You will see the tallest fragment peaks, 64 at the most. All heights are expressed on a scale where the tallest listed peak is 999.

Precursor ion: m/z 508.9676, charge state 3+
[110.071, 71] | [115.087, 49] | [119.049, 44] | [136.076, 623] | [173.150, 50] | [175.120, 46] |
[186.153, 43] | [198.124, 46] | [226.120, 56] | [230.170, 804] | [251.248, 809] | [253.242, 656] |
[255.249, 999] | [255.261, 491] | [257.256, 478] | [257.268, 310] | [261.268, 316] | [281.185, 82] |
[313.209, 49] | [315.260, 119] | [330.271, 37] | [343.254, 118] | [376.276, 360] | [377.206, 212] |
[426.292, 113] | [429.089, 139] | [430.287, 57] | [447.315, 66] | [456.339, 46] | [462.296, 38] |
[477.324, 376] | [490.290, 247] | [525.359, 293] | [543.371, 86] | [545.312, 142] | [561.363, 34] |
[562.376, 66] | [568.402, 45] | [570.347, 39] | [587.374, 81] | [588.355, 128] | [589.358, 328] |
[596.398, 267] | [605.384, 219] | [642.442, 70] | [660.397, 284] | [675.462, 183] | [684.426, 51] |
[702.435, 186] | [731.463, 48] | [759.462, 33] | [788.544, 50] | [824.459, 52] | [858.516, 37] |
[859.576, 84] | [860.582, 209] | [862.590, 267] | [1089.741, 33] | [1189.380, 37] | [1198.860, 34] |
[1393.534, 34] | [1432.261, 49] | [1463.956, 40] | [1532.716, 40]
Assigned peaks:
- 376.276: y1
- 477.324: y2
- 605.384: y3
- 702.435: y4
- 377.206: b1
- 490.290: b2
- 589.358: b3
- 660.397: b4
- 587.374: y3-18
- 588.355: y3-17
- 684.426: y4-18
- 426.292: b2-64
- 525.359: b3-64
- 596.398: b4-64
- 759.462: b5-64
- 462.296: a2
- 561.363: a3
- 136.076: Y immonium
- 230.170: whole tag
Proposed peptide: (+229.16)-M(+15.99)LVAYPQTK(+229.16)
Probability correct: 99%
Not ruled out: none close
Formula: C64[13C]8H119N13[15N]2O18S | Calculated monoisotopic mass: 1523.8787 Da | Precursor mass error: +1.5 ppm | Explained intensity: 41% | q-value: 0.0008 | Stretches of unproven order: none

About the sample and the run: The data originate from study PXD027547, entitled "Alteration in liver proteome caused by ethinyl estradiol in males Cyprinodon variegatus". organism=Cyprinodon variegatus. Conditions of this sample: run type: fraction series; material: liver; sex: male; TMT mix: 5 ethinyl estradiol 100 ng/L pools and 5 solvent control (DMSO) pools; time: 7 days exposure. Digestion of the proteins employed trypsin. The mass spectrometer used for acquisition was LTQ Orbitrap Elite.